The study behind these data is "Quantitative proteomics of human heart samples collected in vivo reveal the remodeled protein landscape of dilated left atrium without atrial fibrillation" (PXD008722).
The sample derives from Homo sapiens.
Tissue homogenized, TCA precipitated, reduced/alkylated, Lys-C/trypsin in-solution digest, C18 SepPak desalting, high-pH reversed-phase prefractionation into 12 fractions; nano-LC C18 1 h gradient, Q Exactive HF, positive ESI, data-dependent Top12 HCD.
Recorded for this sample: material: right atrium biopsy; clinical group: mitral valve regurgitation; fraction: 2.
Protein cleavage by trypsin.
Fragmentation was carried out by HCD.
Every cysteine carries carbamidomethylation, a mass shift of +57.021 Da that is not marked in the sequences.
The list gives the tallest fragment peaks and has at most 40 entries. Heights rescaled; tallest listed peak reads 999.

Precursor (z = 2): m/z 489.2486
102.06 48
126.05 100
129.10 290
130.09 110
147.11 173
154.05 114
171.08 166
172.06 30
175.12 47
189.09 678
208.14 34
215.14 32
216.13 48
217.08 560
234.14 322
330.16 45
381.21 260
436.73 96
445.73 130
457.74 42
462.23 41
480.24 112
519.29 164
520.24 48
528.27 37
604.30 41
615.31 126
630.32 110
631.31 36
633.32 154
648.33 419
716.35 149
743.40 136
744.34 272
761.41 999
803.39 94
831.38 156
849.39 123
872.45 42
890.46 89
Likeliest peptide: SELERESK (almost certain, 99%)
Formula: C39H68N12O17; Monoisotopic mass: 976.4825 Da; Precursor mass error: +0.1 ppm; Bond coverage: 7 of 7; Protein's organism: Homo sapiens; Measured neutral mass: 976.483 Da; Order taken from the database: none
Assignments: 102.06 Imm-E, 129.10 y1-H2O, 130.09 y1-NH3, 147.11 y1, 189.09 a2, 216.13 y2-H2O, 217.08 b2, 234.14 y2, 330.16 b3, 381.21 y6++, 436.73 y7-H2O++, 445.73 y7++, 480.24 p-H2O++, 519.29 y4, 528.27 int ELER, 615.31 b5, 630.32 y5-H2O, 631.31 y5-NH3, 648.33 y5, 743.40 y6-H2O, 761.41 y6, 803.39 a7, 831.38 b7, 872.45 y7-H2O, 890.46 y7